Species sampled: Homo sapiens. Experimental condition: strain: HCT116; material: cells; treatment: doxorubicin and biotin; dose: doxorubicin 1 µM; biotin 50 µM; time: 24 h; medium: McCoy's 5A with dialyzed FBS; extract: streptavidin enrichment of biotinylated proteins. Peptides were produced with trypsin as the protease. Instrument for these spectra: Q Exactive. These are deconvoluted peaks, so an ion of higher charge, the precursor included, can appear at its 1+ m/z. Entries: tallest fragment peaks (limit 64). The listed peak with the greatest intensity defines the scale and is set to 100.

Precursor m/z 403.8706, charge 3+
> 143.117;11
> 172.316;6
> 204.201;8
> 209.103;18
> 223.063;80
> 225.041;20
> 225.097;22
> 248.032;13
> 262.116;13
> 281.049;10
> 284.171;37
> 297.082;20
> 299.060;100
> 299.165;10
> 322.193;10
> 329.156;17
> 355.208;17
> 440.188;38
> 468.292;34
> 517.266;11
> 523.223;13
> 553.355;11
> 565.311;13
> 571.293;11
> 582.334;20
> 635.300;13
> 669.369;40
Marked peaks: 284.171: y_2+ | 355.208: y_3+ | 468.292: y_4+ | 582.334: y_5+ | 669.369: y_6+ | 225.097: b_2+ | 440.188: b_4+ | 565.311: y_5-NH3+ | 523.223: b_5-H2O+ | 262.116: b_5-H2O++ | 209.103: int. AH
Top hit: HSSQTSNLAHK [very high, 99%]
Mods: none | Elemental formula: C49H80N18O18 | Monoisotopic mass: 1208.5898 Da | Error: +0.1 ppm | Matched intensity: 43% | Bond coverage: 7 of 10 | Organism: Homo sapiens | Neutral mass: 1208.590 Da | Order not fixed by the main ion series: H1-S2, S3-Q4, H10-K11